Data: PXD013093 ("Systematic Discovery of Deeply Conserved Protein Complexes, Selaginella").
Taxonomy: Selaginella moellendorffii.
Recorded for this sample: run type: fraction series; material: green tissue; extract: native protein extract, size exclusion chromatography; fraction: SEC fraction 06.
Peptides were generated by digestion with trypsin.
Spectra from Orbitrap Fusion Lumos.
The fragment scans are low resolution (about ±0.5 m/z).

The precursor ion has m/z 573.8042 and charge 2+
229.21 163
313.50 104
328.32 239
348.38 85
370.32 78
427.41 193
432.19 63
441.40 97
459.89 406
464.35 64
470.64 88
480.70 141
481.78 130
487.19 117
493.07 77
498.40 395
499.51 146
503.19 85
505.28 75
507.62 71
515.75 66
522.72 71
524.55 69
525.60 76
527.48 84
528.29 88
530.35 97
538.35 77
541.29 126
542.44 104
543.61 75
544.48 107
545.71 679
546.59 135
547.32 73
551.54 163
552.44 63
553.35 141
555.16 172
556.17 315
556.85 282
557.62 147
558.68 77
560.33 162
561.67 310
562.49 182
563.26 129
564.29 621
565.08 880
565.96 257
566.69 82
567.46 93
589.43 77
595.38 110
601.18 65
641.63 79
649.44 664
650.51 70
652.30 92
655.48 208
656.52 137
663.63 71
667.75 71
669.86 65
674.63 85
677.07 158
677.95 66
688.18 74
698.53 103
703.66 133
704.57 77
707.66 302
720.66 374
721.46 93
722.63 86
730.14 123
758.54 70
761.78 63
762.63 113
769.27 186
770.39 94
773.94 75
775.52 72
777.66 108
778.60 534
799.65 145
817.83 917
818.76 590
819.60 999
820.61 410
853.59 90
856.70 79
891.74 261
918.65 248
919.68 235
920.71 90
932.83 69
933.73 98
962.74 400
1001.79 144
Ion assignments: 229.21 (b2) | 328.32 (b3) | 348.38 (y4) | 459.89 (y10^2+) | 498.40 (b5) | 499.51 (b5 isotope) | 560.33 (y6-H2O) | 565.08 (precursor-H2O^2+) | 649.44 (y7) | 650.51 (y7 isotope) | 698.53 (b7) | 762.63 (y8) | 799.65 (b8) | 819.60 (y9) | 820.61 (y9 isotope) | 918.65 (y10)
ID: DLVGLAETGSGK, probability 80%; or DVIGIAETGSGK, probability 20%
Neutral mass: 1145.594 Da